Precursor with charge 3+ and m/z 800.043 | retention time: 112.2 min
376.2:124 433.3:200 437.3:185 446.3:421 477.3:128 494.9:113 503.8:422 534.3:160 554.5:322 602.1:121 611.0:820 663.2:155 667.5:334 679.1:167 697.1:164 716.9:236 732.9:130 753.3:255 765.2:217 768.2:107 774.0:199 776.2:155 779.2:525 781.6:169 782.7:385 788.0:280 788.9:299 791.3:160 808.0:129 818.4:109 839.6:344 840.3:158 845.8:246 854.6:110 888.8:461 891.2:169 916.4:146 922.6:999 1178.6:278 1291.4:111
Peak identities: [(376.2, "y1 +K[TMT6plex]"), (477.3, "y2 +T"), (446.3, "y6^2+"), (503.8, "y7^2+ +D"), (554.5, "y8^2+ +T"), (611.0, "y9^2+ +L"), (667.5, "y10^2+ +I"), (788.9, "y12^2+ +NE"), (854.6, "y13^2+ +M"), (433.3, "b4"), (1178.6, "b10"), (697.1, "b12^2+ +LT"), (534.3, "a5")]
Candidate sequences:
- GLFDEEMNEILTDPSDDTK[TMT6plex] (0.99)
Modified residues: a TMT 6/10/11-plex tag on K19 | Monoisotopic mass: 2397.1096 Da | Explained intensity: 37% | Cleavages seen: 10 of 18 | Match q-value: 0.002 | From protein: Plectin (Plec, Q9QXS1) | Position in protein: 4214-4232 | Species: Mus musculus | Precursor neutral mass: 2397.107 Da | Order not fixed by the main ion series: G1-D4, N8-E9, P14-D17

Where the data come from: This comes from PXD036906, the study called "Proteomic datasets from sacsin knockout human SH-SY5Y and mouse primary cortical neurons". The sample was sourced from Mus musculus. Protein digestion was performed with trypsin. Dissociation method: CID. Fragments were measured at unit resolution, so match them within 0.5 m/z.